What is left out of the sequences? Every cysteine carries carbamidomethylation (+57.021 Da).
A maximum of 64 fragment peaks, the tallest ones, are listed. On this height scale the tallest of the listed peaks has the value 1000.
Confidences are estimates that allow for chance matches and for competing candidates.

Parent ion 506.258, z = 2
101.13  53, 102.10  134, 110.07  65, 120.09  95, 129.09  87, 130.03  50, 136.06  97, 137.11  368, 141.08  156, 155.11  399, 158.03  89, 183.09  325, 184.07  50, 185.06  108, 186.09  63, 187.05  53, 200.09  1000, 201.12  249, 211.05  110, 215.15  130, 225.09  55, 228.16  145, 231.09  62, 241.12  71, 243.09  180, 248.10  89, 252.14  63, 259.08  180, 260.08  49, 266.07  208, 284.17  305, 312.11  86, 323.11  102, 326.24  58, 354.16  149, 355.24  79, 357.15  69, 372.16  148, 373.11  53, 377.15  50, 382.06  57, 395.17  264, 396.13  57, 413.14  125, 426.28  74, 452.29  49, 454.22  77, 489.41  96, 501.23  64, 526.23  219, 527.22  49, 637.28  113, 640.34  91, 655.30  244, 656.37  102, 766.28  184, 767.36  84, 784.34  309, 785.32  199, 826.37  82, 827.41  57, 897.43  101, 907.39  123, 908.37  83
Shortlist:
- NLEELEEK[+8.0142], 99%
Mods: a heavy SILAC label on K8 | Explained intensity: 47% | Source protein: Ras GTPase-activating protein-binding protein 2 (G3BP2, Q9UN86) | Position in protein: 217-224 | Species: Homo sapiens
Identified fragments:
mz,ion
137.11,y1-H2O
155.11,y1
200.09,a2
211.05,b2-NH3
228.16,b2
284.17,y2
357.15,b3
395.17,y3-H2O
413.14,y3
526.23,y4
527.22,y4 M+1
637.28,y5-H2O
655.30,y5
656.37,y5 M+1
784.34,y6
785.32,y6 M+1
897.43,y7

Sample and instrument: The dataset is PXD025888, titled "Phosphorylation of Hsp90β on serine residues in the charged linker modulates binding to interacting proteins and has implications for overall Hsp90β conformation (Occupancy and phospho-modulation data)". The origin of the sample is Homo sapiens. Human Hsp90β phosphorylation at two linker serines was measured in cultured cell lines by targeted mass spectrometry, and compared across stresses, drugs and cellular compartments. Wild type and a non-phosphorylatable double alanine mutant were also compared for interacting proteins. Spectra from Orbitrap Fusion. Low-resolution MS/MS; allow 0.5 m/z on fragment masses.